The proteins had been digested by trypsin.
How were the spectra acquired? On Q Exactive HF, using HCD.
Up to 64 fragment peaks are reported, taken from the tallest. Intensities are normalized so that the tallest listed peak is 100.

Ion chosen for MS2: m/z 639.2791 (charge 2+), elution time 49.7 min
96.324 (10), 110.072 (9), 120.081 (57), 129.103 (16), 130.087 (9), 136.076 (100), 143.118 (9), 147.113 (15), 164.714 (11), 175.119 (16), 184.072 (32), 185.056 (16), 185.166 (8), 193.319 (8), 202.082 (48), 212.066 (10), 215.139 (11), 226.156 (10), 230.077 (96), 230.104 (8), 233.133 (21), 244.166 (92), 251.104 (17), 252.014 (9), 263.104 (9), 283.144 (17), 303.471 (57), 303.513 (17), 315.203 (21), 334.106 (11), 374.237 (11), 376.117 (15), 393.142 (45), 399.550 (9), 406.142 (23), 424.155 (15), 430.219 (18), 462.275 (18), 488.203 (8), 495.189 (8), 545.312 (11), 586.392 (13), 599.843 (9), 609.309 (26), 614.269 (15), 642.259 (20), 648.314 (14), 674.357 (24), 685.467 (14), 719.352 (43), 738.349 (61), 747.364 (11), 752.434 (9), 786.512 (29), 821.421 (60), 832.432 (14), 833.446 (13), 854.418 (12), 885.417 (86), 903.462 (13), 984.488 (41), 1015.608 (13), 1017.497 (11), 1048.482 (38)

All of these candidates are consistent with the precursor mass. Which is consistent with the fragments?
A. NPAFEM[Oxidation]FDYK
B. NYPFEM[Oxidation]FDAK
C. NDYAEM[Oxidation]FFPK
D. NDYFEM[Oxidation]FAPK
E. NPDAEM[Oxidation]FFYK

D - NDYFEM[Oxidation]FAPK.

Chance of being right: 99%
Marked peaks:
* 147.11 = y1
* 244.17 = y2
* 315.20 = y3
* 462.28 = y4
* 609.31 = y5
* 738.35 = y6
* 885.42 = y7
* 1048.48 = y8
* 230.08 = b2
* 393.14 = b3
* 129.10 = y1-18
* 130.09 = y1-17
* 226.16 = y2-18
* 545.31 = y5-64
* 821.42 = y7-64
* 984.49 = y8-64
* 212.07 = b2-18
* 376.12 = b3-17
* 202.08 = a2
* 406.14 = FEM[Oxidation]-18 internal
* 424.16 = FEM[Oxidation] internal
* 495.19 = EM[Oxidation]FA internal
* 120.08 = Imm-F
* 136.08 = Imm-Y